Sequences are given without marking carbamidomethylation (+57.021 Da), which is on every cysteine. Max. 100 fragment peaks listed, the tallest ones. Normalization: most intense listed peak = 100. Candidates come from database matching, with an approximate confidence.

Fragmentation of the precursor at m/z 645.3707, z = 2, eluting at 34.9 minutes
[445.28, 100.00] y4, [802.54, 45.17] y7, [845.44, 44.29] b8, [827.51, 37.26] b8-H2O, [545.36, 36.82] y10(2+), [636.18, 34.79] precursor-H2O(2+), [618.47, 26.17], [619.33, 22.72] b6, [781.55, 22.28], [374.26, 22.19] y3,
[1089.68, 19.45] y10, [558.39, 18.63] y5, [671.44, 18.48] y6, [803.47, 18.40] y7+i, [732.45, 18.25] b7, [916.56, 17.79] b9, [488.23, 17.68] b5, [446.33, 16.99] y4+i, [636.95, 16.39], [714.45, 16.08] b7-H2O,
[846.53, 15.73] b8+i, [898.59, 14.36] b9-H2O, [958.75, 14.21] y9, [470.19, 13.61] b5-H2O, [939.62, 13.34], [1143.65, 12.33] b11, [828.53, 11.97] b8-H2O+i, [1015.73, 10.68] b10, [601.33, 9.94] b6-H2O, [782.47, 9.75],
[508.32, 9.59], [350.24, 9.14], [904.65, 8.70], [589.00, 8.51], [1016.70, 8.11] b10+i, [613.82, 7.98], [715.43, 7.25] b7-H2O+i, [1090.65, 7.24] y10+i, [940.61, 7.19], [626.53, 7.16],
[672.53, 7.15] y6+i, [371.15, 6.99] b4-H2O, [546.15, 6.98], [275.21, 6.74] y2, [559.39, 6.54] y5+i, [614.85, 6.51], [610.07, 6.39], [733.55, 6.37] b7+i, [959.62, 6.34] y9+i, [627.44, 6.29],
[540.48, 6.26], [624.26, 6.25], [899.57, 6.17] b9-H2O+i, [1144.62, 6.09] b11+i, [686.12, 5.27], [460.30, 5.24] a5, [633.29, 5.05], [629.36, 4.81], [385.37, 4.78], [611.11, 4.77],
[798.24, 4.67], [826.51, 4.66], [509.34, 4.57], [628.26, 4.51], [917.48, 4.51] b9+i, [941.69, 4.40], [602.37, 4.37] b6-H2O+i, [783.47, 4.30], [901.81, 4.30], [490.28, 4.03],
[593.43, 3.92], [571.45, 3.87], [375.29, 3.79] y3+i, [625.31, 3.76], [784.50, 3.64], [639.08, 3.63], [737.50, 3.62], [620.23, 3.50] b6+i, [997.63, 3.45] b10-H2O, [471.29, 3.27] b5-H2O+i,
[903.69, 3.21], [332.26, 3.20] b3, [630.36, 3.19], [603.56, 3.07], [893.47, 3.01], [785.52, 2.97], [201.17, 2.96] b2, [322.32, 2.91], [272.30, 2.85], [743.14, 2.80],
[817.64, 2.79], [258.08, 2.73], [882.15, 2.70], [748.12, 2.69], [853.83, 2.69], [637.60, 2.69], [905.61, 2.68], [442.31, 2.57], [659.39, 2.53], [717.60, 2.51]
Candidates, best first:
- SIMGVMILAVQK	99%
Molecular formula: C57H104N14O15S2
Share of listed intensity explained: 69%
Observed mass: 1288.727 Da
Stretches of unproven order: S1-I2, G4-V5

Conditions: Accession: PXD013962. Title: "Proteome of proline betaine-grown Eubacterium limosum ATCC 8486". Source species: Eubacterium limosum. Digested with trypsin. The instrument used was Orbitrap Fusion. Fragment tolerance: 0.5 m/z.